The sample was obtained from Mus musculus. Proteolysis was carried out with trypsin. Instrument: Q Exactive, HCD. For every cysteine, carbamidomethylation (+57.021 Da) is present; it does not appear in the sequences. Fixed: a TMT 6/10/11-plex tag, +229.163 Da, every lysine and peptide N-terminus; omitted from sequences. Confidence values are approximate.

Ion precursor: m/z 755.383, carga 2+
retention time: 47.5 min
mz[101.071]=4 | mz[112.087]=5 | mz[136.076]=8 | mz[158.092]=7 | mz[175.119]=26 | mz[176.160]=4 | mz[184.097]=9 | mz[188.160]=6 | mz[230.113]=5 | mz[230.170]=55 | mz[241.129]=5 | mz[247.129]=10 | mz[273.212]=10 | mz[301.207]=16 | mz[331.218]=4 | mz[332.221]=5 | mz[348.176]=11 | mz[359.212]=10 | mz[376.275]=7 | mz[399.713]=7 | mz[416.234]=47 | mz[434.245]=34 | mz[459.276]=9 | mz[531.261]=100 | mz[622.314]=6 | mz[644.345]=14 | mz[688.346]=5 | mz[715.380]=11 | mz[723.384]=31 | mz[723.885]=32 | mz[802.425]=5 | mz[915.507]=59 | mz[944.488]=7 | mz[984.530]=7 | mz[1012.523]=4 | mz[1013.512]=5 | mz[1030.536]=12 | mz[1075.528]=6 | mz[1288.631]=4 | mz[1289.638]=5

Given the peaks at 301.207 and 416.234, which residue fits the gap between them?
The spacing of 115.027 matches aspartate (D), whose residue mass is 115.027.

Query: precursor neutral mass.
The expression (m/z − 1.00728) × 2 evaluates to 1508.751 Da.

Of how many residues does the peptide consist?
Residues: 11.

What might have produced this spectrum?
ADN(deam)LATQMLM(ox)R - probable, 90% or ADN(deam)LATQM(ox)LMR - outside chance, 10%
The fragments leave the site open.

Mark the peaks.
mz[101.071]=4 immonium Q | mz[112.087]=5 immonium R-NH3 | mz[136.076]=8 unknown | mz[158.092]=7 y(1)-NH3 | mz[175.119]=26 y(1) | mz[176.160]=4 unknown | mz[184.097]=9 unknown | mz[188.160]=6 unknown | mz[230.113]=5 unknown | mz[230.170]=55 tag ion | mz[241.129]=5 unknown | mz[247.129]=10 unknown | mz[273.212]=10 a(1) | mz[301.207]=16 b(1) | mz[331.218]=4 unknown | mz[332.221]=5 unknown | mz[348.176]=11 unknown | mz[359.212]=10 unknown | mz[376.275]=7 unknown | mz[399.713]=7 unknown | mz[416.234]=47 b(2) | mz[434.245]=34 unknown | mz[459.276]=9 unknown | mz[531.261]=100 b(3) | mz[622.314]=6 unknown | mz[644.345]=14 b(4) | mz[688.346]=5 unknown | mz[715.380]=11 b(5) | mz[723.384]=31 p-CH4SO++ | mz[723.885]=32 p-CH4SO++ 13C | mz[802.425]=5 y(7)-CH4SO | mz[915.507]=59 y(8)-CH4SO | mz[944.488]=7 b(7) | mz[984.530]=7 unknown | mz[1012.523]=4 unknown | mz[1013.512]=5 unknown | mz[1030.536]=12 y(9)-CH4SO | mz[1075.528]=6 b(8) | mz[1288.631]=4 unknown | mz[1289.638]=5 unknown

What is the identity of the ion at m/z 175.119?
The identity of the m/z 175.119 peak is y(1): the last residue (R), charge 1+.

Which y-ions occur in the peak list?
y1.